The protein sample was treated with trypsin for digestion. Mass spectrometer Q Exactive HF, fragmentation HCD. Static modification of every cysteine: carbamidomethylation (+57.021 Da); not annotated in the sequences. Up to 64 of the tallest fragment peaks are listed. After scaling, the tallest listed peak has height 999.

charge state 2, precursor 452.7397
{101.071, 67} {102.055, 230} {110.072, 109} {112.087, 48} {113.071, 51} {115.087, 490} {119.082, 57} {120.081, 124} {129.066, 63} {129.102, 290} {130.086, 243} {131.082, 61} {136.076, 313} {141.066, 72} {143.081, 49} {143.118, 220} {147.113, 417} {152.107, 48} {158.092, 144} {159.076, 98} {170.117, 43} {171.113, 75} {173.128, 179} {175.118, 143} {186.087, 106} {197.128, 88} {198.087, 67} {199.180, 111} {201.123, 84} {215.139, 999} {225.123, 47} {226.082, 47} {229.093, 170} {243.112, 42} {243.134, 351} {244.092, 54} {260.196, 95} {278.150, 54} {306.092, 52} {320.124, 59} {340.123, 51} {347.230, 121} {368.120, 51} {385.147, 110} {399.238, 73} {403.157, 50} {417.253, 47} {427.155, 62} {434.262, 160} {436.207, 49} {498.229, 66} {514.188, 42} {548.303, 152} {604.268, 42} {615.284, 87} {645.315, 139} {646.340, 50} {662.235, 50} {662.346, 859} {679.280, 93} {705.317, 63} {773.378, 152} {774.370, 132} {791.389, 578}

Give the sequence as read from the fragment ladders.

The precursor sits at m/z 452.7397 with charge 2+, so the neutral mass is 903.465 Da.

y ladder, read from the C-terminal end, beginning with water plus a proton (19.018):
y1 147.113: +128.095 = K
y2 260.196: +113.083 = L/I
y3 347.230: +87.034 = S
y4 434.262: +87.032 = S
y5 548.303: +114.041 = N
y6 662.346: +114.043 = N
y7 791.389: +129.043 = E
Spacing between the final y ion and MH+: 113.08 = L/I

The matched peptide is LENNSSIK, calculated mass 903.466 Da. The masses do not tell L from I, so that choice is not read from the ladders.

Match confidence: very high
Peak identities:
imm E	102.055
y1-H2O+	129.102
y1-NH3+	130.086
y1+	147.113
internal SI-CO	173.128
internal SI	201.123
a2+	215.139
b2-H2O+	225.123
internal EN-H2O	226.082
internal NN	229.093
b2+	243.134
internal EN	244.092
y2+	260.196
y3+	347.230
internal NNSS	403.157
y4+	434.262
y5+	548.303
y6-NH3+	645.315
y6+	662.346
y7-H2O+	773.378
y7-NH3+	774.370
y7+	791.389